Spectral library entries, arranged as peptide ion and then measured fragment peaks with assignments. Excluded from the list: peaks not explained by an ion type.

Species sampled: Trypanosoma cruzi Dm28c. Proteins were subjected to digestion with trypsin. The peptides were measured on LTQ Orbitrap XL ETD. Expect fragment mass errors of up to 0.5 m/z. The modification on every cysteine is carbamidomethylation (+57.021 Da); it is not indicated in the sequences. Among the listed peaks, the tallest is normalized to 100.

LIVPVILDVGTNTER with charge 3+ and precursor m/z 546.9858
199.1 9 a2
227.1 16 b2
326.2 15 b3
379.8 6 y7-H2O^2
388.8 4 y7^2
432.6 11 b8^2
446.4 5 y8^2
481.9 15 b9^2
502.6 11 y9^2
510.4 7 b10^2
519.4 11 y4
522.4 5 b5
620.3 9 y5
635.4 15 b6
636.4 4 b6 iso1
648.5 100 y12-H2O^2
659.4 9 b13-H2O^2 or y6-H2O
668.6 5 b13^2
677.3 39 y6
678.3 7 y6 iso1
698.0 80 y13-H2O^2
707.1 14 y13^2
748.6 5 b7
863.5 21 b8
864.6 8 b8 iso1
Match confidence: 99%

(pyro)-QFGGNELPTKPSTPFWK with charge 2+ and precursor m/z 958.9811
487.2 7 b5
577.2 13 y4
599.3 8 b6-NH3
616.2 78 b6
617.2 23 b6 iso1
826.4 7 b8
862.4 67 y7
863.5 25 y7 iso1
910.5 6 b9-NH3
990.6 8 y8
1188.6 100 y10
1189.6 59 y10 iso1
1301.6 9 y11
Match confidence: 99%

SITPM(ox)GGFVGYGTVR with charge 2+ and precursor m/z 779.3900
302.2 1 b3
432.3 3 y4
595.2 2 y5
629.0 100 y12^2
652.3 10 y6
653.4 4 y6 iso1
679.5 34 y13^2
751.4 4 y7
752.4 2 y7 iso1
888.3 2 b9-H2O
889.3 1 b9-H2O iso1
898.5 2 y8
906.5 2 b9
1012.5 5 y10
1013.5 3 y10 iso1
Match confidence: 99%

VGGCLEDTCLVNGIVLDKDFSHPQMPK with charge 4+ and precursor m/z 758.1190
600.4 15 y5
665.5 17 y11^2
688.5 21 b13^2
722.0 23 y12^2
731.4 11 b7
771.6 32 y13^2
805.8 53 y21^3
856.7 50 y15^2
913.7 100 y16^2
963.3 48 y17^2
972.8 15 b18^2
1019.8 27 y18^2
1099.8 15 y19^2
1105.5 11 b10
Match confidence: 99%